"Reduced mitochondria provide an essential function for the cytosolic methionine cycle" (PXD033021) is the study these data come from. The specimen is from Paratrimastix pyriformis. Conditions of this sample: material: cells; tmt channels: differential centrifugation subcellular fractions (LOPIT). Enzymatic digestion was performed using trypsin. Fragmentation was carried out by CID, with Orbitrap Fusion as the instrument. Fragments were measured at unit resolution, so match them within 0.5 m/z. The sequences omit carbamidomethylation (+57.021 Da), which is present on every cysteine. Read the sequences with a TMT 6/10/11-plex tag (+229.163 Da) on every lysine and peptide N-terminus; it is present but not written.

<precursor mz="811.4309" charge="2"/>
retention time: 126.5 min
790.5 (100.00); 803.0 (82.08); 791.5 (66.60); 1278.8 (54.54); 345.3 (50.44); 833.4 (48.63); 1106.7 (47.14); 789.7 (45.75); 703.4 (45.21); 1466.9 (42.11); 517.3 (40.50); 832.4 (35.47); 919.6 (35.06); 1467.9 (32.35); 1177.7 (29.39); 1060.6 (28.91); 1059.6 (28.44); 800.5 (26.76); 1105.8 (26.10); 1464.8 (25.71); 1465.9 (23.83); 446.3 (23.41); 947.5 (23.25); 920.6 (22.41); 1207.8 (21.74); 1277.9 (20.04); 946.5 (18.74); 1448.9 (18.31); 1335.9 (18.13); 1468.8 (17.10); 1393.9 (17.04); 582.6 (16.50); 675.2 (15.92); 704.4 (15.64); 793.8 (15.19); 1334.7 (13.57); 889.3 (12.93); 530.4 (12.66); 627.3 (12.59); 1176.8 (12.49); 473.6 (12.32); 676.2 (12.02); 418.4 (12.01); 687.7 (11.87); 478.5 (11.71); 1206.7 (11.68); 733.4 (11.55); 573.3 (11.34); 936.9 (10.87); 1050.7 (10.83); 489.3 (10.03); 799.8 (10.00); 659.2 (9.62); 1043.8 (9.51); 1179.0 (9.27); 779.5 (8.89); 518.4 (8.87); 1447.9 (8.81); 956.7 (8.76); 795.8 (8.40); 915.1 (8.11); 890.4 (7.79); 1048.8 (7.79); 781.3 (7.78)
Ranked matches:
  DTAWEGGLFQLR, 99%
Mods: only the fixed ones
Monoisotopic mass: 1620.8463 Da
Explained intensity: 37%
Backbone bonds with an ion: 11 of 11
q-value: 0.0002
Protein's organism: Paratrimastix pyriformis
Precursor neutral mass: 1620.847 Da
Residues whose order the peaks leave open: none
Peak annotations: 345.3 is b1, 418.4 is a2, 446.3 is b2, 489.3 is a3, 517.3 is b3, 518.4 is b3 iso1, 703.4 is b4, 704.4 is b4 iso1, 733.4 is y6, 790.5 is y7, 832.4 is b5, 889.3 is b6, 890.4 is b6 iso1, 919.6 is y8, 920.6 is y8 iso1, 946.5 is b7, 1059.6 is b8, 1105.8 is y9, 1176.8 is y10, 1206.7 is b9, 1334.7 is b10, 1447.9 is b11